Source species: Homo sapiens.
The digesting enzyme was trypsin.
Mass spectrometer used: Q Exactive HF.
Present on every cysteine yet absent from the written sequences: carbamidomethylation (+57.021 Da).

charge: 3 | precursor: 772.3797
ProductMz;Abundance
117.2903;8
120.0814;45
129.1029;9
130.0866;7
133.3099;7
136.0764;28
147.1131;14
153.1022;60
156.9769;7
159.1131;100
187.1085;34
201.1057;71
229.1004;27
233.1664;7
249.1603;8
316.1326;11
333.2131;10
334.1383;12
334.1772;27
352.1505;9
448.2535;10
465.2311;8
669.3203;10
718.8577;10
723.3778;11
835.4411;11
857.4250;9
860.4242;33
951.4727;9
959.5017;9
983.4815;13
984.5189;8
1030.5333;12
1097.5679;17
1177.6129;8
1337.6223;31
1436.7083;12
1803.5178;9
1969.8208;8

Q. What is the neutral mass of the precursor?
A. Result 2314.117 Da; calc: (m/z − 1.00728) × 3.

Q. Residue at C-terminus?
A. K (lysine).

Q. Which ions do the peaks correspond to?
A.
| m/z | ion |
|---|---|
| 147.11 | y1 |
| 333.21 | y3 |
| 723.38 | y6 |
| 860.42 | y7 |
| 959.50 | y8 |
| 1030.53 | y9 |
| 1177.61 | y10 |
| 1337.62 | y11 |
| 669.32 | y11++ |
| 1436.71 | y12 |
| 718.86 | y12++ |
| 187.11 | b2 |
| 129.10 | y1-H2O |
| 130.09 | y1-NH3 |
| 159.11 | a2 |
| 201.11 | int PM-CO |
| 229.10 | int PM |
| 316.13 | int PMS |
| 334.14 | int STY-H2O |
| 352.15 | int STY |
| 120.08 | immonium F |
| 136.08 | immonium Y |

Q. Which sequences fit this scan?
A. SVPMSTYLVCFAVHQFDSVK
Chance of being right: 99%

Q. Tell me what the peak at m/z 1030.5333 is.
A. The peak at m/z 1030.5333 belongs to y9, i.e. the last 9 residues (AVHQFDSVK), charge 1+.

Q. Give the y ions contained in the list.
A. y1, y3, y6, y7, y8, y9, y10, y11 and y12.

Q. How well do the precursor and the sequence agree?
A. Error +2.0 ppm vs. calculated m/z 772.3781.

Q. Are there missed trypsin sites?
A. Zero.